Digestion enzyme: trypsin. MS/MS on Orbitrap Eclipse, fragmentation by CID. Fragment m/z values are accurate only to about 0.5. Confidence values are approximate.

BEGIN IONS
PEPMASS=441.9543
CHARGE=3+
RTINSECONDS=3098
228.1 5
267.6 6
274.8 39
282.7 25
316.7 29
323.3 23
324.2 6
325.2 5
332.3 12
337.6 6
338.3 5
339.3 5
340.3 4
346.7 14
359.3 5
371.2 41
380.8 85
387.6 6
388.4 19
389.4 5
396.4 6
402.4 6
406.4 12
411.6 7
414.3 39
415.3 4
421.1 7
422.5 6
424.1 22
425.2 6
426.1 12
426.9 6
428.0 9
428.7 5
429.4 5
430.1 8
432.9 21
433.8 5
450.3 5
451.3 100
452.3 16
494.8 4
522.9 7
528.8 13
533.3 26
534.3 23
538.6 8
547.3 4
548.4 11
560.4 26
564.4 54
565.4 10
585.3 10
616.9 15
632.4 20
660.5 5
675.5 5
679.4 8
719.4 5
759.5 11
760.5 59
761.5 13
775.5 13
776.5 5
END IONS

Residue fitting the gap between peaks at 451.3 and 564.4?
Peak-to-peak difference 113.1; matches leucine or isoleucine (L/I), residue mass 113.1.

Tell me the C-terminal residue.
K = lysine.

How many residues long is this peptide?
It contains 7 residues.

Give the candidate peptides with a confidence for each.
(+304.21)-TPGSLLK(+304.21)
Confidence in the match: fairly confident
Other contenders: (+304.21)-ASTPVLK(+304.21) (doubtful)
More than one sequence is compatible with the scan.

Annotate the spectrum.
451.3 is y1; 380.8 is b5++; 760.5 is b5; 564.4 is y2; 560.4 is b3; 282.7 is y2++; 452.3 is y1 iso1; 761.5 is b5 iso1; 406.4 is b1; 565.4 is y2 iso1; 660.5 is y3-NH3